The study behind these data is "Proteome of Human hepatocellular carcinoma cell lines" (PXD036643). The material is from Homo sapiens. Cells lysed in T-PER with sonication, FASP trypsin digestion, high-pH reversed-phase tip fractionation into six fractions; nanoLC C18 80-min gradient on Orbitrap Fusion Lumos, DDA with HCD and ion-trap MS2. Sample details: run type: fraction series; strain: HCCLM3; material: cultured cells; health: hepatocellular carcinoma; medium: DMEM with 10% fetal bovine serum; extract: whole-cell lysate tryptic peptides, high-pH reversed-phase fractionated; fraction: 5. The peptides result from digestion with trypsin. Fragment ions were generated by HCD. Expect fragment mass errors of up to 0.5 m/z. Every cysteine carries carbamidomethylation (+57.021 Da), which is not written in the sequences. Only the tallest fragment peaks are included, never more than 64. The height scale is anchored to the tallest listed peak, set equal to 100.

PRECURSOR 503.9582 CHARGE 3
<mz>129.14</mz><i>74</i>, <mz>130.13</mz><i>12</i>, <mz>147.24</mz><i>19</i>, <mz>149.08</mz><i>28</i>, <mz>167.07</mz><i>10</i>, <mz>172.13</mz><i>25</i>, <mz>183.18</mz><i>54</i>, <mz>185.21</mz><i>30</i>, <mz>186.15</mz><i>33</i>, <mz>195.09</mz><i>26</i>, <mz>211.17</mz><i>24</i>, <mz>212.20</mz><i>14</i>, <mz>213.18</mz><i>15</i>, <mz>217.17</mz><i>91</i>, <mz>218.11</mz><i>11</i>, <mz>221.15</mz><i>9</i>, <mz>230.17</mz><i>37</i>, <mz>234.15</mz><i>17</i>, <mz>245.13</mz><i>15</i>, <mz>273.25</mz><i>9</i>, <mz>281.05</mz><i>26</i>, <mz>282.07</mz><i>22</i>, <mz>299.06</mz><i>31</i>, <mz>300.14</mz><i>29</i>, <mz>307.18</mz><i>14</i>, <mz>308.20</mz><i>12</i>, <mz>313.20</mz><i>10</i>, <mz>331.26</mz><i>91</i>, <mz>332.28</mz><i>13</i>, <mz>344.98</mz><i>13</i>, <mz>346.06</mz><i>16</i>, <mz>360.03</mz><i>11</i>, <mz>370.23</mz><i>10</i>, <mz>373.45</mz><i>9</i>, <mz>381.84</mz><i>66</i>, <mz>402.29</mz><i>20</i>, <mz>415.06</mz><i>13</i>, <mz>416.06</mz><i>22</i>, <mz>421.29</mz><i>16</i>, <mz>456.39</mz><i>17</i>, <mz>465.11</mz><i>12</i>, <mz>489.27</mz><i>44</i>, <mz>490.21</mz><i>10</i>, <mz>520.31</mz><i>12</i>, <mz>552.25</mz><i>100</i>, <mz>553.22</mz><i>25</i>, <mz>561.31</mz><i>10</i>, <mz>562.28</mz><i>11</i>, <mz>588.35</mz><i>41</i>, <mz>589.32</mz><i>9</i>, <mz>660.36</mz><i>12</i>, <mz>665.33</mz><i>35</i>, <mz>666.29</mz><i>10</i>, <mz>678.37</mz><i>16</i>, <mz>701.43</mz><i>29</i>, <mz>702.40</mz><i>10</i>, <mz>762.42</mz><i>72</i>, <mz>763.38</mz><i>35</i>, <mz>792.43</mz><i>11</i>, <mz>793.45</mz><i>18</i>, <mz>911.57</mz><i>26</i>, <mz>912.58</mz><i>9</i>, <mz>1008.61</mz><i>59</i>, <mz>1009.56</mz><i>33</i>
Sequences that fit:
- TQSGKPPLLVSAPSK (firm, 99%)
Mods: none | Chemical formula: C67H116N18O21 | Share of listed intensity explained: 41% | Backbone bonds with an ion: 10 of 14 | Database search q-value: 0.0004 | Protein: ATP-dependent RNA helicase DDX24 (DDX24, Q9GZR7) | Protein positions: 811-825 | Protein's organism: Homo sapiens | Measured neutral mass: 1508.853 Da | Peptide ends: one end was not made by the enzyme | Order not fixed by the main ion series: T1-Q2, S3-K5, P7-L8
What each peak is:
| m/z | ion |
|---|---|
| 129.14 | y1-H2O |
| 147.24 | y1 |
| 217.17 | y2-NH3 |
| 230.17 | b2 |
| 234.15 | y2 |
| 245.13 | y5^2 |
| 313.20 | y3-H2O |
| 331.26 | y3 |
| 402.29 | y4 |
| 456.39 | y9^2 |
| 489.27 | y5 |
| 490.21 | y5+i |
| 588.35 | y6 |
| 589.32 | y6+i |
| 678.37 | b7-H2O |
| 701.43 | y7 |
| 702.40 | y7+i |
| 911.57 | y9 |
| 912.58 | y9+i |
| 1008.61 | y10 |
| 1009.56 | y10+i |